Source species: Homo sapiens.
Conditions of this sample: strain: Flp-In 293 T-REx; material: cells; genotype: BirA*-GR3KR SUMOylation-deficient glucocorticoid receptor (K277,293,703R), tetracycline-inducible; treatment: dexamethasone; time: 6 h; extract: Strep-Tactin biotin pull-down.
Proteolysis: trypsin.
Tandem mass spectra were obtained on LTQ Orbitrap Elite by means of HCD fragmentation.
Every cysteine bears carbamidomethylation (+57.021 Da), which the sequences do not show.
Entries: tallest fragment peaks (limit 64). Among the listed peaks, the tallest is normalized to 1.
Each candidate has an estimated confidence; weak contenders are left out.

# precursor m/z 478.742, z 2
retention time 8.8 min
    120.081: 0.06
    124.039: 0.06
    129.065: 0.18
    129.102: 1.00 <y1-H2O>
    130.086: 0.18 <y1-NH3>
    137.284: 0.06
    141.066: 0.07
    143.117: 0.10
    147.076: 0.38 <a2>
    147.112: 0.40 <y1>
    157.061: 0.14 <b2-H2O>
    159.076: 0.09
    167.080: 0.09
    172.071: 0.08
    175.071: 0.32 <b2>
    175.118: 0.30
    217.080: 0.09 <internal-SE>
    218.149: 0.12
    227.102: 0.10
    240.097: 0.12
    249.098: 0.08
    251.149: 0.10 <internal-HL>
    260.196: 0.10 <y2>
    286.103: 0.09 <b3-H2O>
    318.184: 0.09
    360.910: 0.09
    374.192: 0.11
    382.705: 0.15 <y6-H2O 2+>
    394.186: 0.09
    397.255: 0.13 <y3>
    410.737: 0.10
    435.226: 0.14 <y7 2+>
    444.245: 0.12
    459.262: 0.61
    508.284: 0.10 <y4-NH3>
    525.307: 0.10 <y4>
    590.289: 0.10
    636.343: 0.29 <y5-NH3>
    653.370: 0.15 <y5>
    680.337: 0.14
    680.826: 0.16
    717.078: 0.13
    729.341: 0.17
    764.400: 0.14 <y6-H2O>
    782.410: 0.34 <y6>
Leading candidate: SSEQQHLK
Estimated confidence: firm
Other contenders: none
Modifications: none | Formula: C39H65N13O15 | Calculated monoisotopic mass: 955.4723 Da | Explained intensity: 56% | Bonds covered: 7 of 7 | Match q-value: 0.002 | Protein match: Glucocorticoid receptor (NR3C1, P04150) | Location: 164-171 | Observed mass: 955.469 Da | Cleavage: one end was not made by the enzyme | Order not fixed by the main ion series: none